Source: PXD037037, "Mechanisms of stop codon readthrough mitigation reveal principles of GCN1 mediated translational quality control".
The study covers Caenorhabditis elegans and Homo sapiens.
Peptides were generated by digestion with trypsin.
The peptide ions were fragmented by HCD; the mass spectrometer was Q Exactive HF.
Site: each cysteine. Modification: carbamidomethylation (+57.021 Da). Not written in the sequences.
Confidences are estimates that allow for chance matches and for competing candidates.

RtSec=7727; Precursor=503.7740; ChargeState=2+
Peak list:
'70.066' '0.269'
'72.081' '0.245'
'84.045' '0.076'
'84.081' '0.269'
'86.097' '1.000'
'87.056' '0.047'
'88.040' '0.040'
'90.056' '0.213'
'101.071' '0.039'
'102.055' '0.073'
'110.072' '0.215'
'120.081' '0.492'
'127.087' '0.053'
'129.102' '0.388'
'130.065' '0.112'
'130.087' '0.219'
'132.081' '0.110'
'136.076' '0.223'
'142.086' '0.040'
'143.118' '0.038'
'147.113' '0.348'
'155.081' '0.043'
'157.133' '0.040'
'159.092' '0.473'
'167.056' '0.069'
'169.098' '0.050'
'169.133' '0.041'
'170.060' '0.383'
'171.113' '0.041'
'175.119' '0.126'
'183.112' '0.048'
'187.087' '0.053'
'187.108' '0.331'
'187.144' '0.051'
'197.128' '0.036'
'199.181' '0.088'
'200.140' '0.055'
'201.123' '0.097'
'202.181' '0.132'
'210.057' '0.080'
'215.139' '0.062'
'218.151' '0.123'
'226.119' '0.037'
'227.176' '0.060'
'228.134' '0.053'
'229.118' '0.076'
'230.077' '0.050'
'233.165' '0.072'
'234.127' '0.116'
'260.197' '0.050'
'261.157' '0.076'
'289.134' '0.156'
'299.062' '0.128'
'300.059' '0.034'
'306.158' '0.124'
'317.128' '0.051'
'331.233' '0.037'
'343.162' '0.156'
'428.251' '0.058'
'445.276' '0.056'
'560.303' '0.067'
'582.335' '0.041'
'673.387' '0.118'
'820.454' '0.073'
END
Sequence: WFLDNIAK
P(correct): 99%
Other contenders: none
Chemical formula: C49H71N11O12 | Bonds covered: 7 of 7 | From protein: Probable N-acetylgalactosaminyltransferase 9 (gly-9, Q9U2C4) | Protein positions: 432-439 | Taxon: Caenorhabditis elegans | Precursor neutral mass: 1005.533 Da
Identified fragments: 84.081: immonium K-NH3, 86.097: immonium L/I, 87.056: immonium N, 88.040: immonium D, 120.081: immonium F, 129.102: y1-H2O, 130.087: y1-NH3, 147.113: y1, 159.092: immonium W, 200.140: y2-H2O, 201.123: y2-NH3, 218.151: y2, 306.158: a2, 331.233: y3, 343.162: int(LDN), 428.251: y4-NH3, 445.276: y4, 560.303: y5, 673.387: y6, 820.454: y7